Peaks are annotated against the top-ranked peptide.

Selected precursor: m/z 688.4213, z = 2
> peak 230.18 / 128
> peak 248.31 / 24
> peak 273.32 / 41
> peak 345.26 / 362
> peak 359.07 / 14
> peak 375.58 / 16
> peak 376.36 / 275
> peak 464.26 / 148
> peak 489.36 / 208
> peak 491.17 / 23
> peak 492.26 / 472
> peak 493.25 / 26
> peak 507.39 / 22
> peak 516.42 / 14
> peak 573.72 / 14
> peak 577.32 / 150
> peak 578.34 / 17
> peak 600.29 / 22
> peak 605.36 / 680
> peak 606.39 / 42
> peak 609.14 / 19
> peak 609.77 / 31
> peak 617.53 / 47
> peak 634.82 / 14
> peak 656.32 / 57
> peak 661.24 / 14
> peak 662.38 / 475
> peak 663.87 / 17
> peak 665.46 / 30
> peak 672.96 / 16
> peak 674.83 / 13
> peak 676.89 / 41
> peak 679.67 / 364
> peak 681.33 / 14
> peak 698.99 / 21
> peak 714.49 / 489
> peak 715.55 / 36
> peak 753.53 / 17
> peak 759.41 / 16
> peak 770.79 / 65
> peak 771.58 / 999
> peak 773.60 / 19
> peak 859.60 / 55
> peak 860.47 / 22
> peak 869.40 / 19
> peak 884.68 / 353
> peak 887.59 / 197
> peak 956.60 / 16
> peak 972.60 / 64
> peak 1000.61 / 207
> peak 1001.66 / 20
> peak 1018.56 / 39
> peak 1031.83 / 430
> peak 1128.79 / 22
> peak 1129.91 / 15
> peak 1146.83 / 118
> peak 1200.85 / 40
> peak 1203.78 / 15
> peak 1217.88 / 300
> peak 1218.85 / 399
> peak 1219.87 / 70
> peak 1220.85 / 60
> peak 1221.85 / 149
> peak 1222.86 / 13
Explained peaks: 771.58 y5+, 605.36 b3+, 714.49 y4+, 662.38 b4+, 492.26 b2+, 1031.83 y7+, 679.67 precursor-H2O++, 345.26 b1+, 884.68 y6+, 376.36 y1+, 489.36 y2+, 1000.61 b7+, 887.59 b6+, 577.32 a3+, 464.26 a2+, 972.60 a7+, 859.60 a6+, 617.53 y3+, 606.39 b3+ iso1, 715.55 y4+ iso1, 493.25 b2+ iso1, 1001.66 b7+ iso1
Peptide matches:
1. (+229.16)-DFLGPQLK(+229.16) 99%
PTMs: a TMT 6/10/11-plex tag on the N-terminus and a TMT 6/10/11-plex tag on K8 | Formula: C59[13C]8H108N12[15N]2O16 | Precursor error: +0.3 ppm | Matched intensity: 75% | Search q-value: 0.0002 | Source protein: O-Glycosyl hydrolase family 30 (PAPYR_7898, A0ABQ8UEG7) | Protein positions: 246-253 | Taxon: Paratrimastix pyriformis | Measured neutral mass: 1374.828 Da | Stretches of unproven order: none

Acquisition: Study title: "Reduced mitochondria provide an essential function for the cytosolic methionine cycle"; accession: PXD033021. The analysed material came from Paratrimastix pyriformis. Conditions of this sample: material: cells; tmt channels: differential centrifugation subcellular fractions (LOPIT). The proteins were cleaved with trypsin. Mass spectrometer: Orbitrap Fusion. Fragmentation method: CID. Fragment masses are of low resolution, good to about 0.5 m/z.